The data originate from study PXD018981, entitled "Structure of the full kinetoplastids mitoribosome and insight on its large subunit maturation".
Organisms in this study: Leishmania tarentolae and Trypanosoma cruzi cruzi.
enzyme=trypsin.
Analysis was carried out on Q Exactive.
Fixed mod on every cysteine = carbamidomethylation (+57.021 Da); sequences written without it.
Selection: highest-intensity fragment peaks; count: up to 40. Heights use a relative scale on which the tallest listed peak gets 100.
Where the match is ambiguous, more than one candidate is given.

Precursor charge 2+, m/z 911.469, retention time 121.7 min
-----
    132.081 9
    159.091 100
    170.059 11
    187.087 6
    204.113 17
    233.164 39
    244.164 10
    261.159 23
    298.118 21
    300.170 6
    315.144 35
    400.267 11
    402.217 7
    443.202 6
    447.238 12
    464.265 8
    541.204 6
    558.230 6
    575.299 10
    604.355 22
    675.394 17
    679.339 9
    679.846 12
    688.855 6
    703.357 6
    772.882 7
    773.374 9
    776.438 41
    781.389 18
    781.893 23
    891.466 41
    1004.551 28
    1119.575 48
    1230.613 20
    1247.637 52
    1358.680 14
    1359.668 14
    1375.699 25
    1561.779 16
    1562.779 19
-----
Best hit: FLWQQDIDTAGFRPK [99%]
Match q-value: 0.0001
Observed mass: 1820.923 Da
Residues whose order the peaks leave open: F1-L2, G11-F12, P14-K15
Marked peaks:
-----
    132.081 9 "?"
    159.091 100 "imm W"
    170.059 11 "?"
    187.087 6 "?"
    204.113 17 "?"
    233.164 39 "a2"
    244.164 10 "y2"
    261.159 23 "b2"
    298.118 21 "?"
    300.170 6 "internal-LW"
    315.144 35 "internal-WQ"
    400.267 11 "y3"
    402.217 7 "?"
    443.202 6 "internal-WQQ"
    447.238 12 "b3"
    464.265 8 "?"
    541.204 6 "?"
    558.230 6 "internal-WQQD"
    575.299 10 "b4"
    604.355 22 "y5"
    675.394 17 "y6"
    679.339 9 "y12-H2O++"
    679.846 12 "y12-NH3++"
    688.855 6 "?"
    703.357 6 "b5"
    772.882 7 "y13-NH3++"
    773.374 9 "?"
    776.438 41 "y7"
    781.389 18 "y13++"
    781.893 23 "y13++ M+1"
    891.466 41 "y8"
    1004.551 28 "y9"
    1119.575 48 "y10"
    1230.613 20 "y11-NH3"
    1247.637 52 "y11"
    1358.680 14 "y12-NH3"
    1359.668 14 "?"
    1375.699 25 "y12"
    1561.779 16 "y13"
    1562.779 19 "y13 M+1"
-----